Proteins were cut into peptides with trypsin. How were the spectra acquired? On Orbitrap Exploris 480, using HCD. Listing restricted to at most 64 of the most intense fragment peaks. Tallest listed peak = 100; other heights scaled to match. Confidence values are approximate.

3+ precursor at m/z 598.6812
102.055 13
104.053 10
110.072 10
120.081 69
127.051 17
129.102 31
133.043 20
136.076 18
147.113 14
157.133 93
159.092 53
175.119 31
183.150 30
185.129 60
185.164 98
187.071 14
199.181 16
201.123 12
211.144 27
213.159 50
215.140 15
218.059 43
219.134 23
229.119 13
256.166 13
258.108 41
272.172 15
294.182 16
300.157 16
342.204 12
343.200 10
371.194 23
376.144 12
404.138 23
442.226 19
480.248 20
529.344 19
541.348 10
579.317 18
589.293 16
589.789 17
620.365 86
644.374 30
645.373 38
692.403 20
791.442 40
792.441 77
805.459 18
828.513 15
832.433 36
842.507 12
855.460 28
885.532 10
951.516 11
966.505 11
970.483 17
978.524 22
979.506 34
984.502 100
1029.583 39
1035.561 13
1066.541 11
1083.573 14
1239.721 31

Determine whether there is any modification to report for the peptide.
Negative.

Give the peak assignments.
y1 175.119
y2 272.172
y7 828.513
y8 885.532
y10 1029.583
y12 1239.721
y12^2 620.365
y16^2 805.459
b2 185.129
b3 256.166
b4 371.194
b5 442.226
a2 157.133
a4 343.200
internal-ADA 258.108
internal-LAD 300.157
Imm-F 120.081

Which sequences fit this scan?
ALADALPLGSGPFLAKPR
Confidence in the match: very strong
Other candidates: none found
Another precursor seems to contribute: C(cam)GWFDAALVR/2 at m/z 597.79, with b2 218.059, b3 404.138, y5 529.344, y6 644.374, y7 791.442